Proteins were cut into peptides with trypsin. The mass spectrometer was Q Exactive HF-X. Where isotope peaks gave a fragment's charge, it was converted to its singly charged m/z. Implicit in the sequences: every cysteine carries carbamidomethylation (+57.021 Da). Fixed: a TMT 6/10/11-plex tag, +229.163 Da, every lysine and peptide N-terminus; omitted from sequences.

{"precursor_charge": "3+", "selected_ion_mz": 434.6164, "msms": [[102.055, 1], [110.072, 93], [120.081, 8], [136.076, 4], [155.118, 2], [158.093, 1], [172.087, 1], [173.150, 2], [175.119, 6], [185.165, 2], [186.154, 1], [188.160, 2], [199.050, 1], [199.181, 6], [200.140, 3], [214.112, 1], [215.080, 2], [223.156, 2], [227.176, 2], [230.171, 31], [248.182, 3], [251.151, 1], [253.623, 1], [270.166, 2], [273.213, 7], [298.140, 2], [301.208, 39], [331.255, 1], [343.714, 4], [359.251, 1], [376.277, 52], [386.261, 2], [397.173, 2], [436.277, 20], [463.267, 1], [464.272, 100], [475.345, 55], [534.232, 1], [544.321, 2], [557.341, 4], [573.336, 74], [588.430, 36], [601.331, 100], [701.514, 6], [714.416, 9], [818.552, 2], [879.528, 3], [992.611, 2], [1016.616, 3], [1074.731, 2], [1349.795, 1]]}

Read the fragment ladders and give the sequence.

Charge 3+ and m/z 434.6164 put the neutral mass of the precursor at 1300.827 Da.

y series read C-terminus first; origin at water plus a proton (19.018):
y1 376.277: +357.259 = K(+229.16)
y2 475.345: +99.068 = V
y3 588.430: +113.085 = L/I
y4 701.514: +113.084 = L/I
MH+ minus the last y ion: 600.32 = residues left unassigned

The b ladder begins at 1.007 (a proton) and is read from the N-terminus:
b1 301.208: +300.201 = A with the terminal +229.16
b2 464.272: +163.064 = Y
b3 601.331: +137.059 = H
b4 714.416: +113.085 = L/I
Delta mass, final b ion to full peptide (MH+ minus water): 569.41 = residues left unassigned

The matching peptide is AYHLLVK; 1300.827 Da is its calculated mass. The masses do not tell L from I, so that choice is not read from the ladders.

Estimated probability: 0.99
Marked peaks:
110.072  imm. H
136.076  imm. Y
199.181  internal LL-CO
223.156  internal HL-CO
227.176  internal LL
230.171  intact tag
251.151  internal HL
273.213  a1
301.208  b1
359.251  y1-NH3
376.277  y1
436.277  a2
464.272  b2
475.345  y2
573.336  a3
588.430  y3
601.331  b3
701.514  y4
714.416  b4